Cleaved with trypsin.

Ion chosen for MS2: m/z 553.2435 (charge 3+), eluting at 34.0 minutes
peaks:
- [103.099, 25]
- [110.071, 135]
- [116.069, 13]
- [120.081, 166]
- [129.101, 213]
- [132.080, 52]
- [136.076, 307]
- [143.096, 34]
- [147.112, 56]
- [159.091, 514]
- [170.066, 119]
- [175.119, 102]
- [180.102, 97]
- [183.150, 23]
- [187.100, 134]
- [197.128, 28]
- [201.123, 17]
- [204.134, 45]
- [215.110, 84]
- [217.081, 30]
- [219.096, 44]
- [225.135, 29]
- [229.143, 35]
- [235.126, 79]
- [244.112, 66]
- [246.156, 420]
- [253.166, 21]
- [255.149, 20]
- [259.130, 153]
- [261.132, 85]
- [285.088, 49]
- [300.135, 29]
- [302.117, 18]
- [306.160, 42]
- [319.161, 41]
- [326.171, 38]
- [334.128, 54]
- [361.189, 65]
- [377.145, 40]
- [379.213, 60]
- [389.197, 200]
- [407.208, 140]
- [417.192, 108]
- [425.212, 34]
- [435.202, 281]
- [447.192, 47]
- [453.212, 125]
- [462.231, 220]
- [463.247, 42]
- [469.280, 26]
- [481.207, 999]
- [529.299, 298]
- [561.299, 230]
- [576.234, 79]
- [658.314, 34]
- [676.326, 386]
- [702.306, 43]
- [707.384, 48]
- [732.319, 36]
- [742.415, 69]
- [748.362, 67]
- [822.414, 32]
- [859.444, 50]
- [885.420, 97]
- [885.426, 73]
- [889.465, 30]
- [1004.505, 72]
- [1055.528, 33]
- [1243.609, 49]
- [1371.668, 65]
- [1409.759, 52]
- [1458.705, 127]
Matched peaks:
  136.08 imm Y
  159.09 imm W
  175.12 y1
  197.13 b2-CH4SO
  246.16 y2
  447.19 b4
  462.23 y4
  561.30 y5
  576.23 b5
  658.31 y6-H2O
  676.33 y6
  732.32 b7-CH4SO
Peptide: IM(ox)ADEYGWDVTDAR
Match confidence: confident, 99%
Modified residues: oxidation on M2 | Elemental formula: C71H104N18O26S | Mass error: -0.2 ppm | Cleavages seen: 7 of 13 | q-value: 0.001 | Precursor neutral mass: 1656.709 Da | Order not shown by the fragments: I1-D4, Y6-W8, T11-D12